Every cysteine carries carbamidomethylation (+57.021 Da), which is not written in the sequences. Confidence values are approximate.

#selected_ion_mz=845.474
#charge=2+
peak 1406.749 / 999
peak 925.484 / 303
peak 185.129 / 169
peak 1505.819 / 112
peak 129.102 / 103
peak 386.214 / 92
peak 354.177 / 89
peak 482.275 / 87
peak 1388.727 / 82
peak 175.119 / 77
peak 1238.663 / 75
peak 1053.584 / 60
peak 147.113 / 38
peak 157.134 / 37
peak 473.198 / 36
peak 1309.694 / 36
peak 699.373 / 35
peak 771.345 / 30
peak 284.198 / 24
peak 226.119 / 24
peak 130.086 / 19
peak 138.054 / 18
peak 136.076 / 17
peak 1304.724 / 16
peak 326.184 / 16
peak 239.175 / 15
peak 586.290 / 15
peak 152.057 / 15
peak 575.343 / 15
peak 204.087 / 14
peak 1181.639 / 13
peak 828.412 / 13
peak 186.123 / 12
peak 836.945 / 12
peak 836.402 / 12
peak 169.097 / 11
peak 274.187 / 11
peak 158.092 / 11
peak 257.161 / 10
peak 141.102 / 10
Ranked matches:
1. LAVPAGQKPENAKPNR	very strong
Modified residues: none | Molecular formula: C73H124N24O22 | Calculated mass: 1688.9322 Da | Backbone bonds with an ion: 9 of 15 | Source protein: Solute carrier family 38 member 10 (Slc38a10, Q5I012)
What each peak is: y13 1406.75, y8 925.48, b2 185.13, y14 1505.82, y3 386.21, internal PAGQ 354.18, internal PAGQK 482.28, y1 175.12, y11 1238.66, y9 1053.58, a2 157.13, y12 1309.69, b3 284.20, internal PAG 226.12, b13 1304.72, y10 1181.64, internal PA 169.10, y1-NH3 158.09, internal QK 257.16, internal PA-CO 141.10

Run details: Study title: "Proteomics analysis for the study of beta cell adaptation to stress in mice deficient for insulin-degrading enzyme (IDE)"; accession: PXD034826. The sample analysed here came from Mus musculus. Conditions of this sample: strain: NOD; material: pancreatic islets. The sample was digested using trypsin. Spectrometer: timsTOF. The software merged each recognised isotope cluster into one peak at charge 1.